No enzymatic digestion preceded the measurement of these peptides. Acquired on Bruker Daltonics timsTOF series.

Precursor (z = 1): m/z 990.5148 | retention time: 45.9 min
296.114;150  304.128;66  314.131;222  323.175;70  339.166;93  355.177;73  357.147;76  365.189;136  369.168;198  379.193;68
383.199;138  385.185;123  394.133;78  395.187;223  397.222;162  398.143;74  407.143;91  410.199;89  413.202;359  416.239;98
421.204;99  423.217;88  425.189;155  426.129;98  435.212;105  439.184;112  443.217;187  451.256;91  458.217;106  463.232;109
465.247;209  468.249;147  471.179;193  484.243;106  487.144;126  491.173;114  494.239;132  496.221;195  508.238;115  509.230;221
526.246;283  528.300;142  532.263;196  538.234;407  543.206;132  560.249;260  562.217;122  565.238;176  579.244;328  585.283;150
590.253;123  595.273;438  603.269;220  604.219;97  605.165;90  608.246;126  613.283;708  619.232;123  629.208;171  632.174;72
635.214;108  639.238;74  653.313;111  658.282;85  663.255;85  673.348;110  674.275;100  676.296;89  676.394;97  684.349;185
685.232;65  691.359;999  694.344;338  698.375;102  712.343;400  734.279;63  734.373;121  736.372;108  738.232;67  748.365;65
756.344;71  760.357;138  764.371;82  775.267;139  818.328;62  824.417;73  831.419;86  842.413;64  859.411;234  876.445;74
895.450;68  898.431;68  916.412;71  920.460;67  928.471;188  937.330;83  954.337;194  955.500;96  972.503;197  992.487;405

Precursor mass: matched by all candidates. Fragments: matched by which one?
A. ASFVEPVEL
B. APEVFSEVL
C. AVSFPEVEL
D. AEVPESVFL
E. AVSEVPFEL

D, peptide AEVPESVFL. Tally of matched b and y ions: 1 for A, 3 for B, 1 for C, 5 for D and 1 for E.

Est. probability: 99%
Peaks accounted for:
* 691.359 = y6
* 526.246 = b5
* 613.283 = b6
* 712.343 = b7
* 859.411 = b8
* 673.348 = y6-H2O
* 379.193 = b4-H2O
* 508.238 = b5-H2O
* 585.283 = a6
* 684.349 = a7
* 831.419 = a8
* 972.503 = p-H2O
* 314.131 = internal PES
* 413.202 = internal VPES